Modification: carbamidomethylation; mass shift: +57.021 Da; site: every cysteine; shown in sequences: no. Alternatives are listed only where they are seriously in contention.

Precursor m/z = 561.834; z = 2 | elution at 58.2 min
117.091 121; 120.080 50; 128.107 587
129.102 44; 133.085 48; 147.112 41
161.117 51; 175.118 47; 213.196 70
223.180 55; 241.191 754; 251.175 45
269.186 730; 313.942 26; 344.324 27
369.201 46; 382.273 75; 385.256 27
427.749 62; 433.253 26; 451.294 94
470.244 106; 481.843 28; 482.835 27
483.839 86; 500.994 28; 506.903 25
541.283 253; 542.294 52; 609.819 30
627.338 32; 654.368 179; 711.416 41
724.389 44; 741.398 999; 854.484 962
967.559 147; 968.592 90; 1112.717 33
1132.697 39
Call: [Acetyl]-ILISLATGHR
Est. probability: 0.99
Modified residues: acetylation on the N-terminus
Molecular formula: C50H87N15O14
Calculated mass: 1121.6557 Da
Cleavages seen: 8 of 9
Protein: Annexin A6 (ANXA6, P08133)
Location: 500-509
Organism: Homo sapiens
Observed mass: 1121.653 Da
Order taken from the database: G8-H9
Assignments: a1 128.107, y1 175.118, a2 241.191, b2-H2O 251.175, b2 269.186, y3 369.201, b3 382.273, y8++ 427.749, b4-H2O 451.294, y4 470.244, y5 541.283, y6 654.368, y7 741.398, y8 854.484, y9 967.559

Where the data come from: The sample derives from Homo sapiens. Digested with trypsin. Fragmentation: HCD.